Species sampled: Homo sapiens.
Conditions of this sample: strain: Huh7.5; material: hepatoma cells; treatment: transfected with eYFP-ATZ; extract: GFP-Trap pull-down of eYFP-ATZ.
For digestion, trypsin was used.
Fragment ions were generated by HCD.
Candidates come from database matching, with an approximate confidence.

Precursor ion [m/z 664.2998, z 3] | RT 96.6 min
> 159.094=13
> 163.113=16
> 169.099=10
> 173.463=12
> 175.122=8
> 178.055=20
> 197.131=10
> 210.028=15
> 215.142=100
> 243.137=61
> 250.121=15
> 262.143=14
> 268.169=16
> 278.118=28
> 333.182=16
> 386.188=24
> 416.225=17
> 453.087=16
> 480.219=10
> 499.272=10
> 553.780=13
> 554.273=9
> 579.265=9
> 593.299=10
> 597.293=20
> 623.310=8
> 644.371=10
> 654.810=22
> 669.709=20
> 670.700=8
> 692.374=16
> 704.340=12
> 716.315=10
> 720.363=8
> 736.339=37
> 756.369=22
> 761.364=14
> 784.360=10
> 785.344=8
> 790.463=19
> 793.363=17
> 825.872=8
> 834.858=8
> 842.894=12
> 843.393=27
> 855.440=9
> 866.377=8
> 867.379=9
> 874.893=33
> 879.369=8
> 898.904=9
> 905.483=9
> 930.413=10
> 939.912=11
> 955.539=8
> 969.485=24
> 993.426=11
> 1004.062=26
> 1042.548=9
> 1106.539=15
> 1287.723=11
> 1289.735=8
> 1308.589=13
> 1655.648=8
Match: LEYNYN[+0.9840]SHNVYIM[+15.9949]ADK
Estimated probability: 0.98
Also possible: none
Mods: deamidation on N6 and oxidation on M13
Error: -0.1 ppm
Matched intensity: 55%
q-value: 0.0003
Precursor neutral mass: 1989.878 Da
Stretches of unproven order: L1-E2, D15-K16
Annotation: a2 215.142 | b2 243.137 | YN-CO internal 250.121 | y2 262.143 | YN internal 278.118 | y3 333.182 | y4 480.219 | y9^2+ 553.780 | y5 593.299 | y10^2+ 597.293 | y11^2+ 654.810 | y6-CH4SO 692.374 | y12-CH4SO^2+ 704.340 | y12^2+ 736.339 | y6 756.369 | y13-CH4SO^2+ 761.364 | y13-H2O^2+ 784.360 | y13^2+ 793.363 | y14-CH4SO^2+ 842.894 | y7 855.440 | y14-NH3^2+ 866.377 | y14^2+ 874.893 | y8-CH4SO 905.483 | y15-H2O^2+ 930.413 | y8 969.485 | y9-CH4SO 1042.548 | y9 1106.539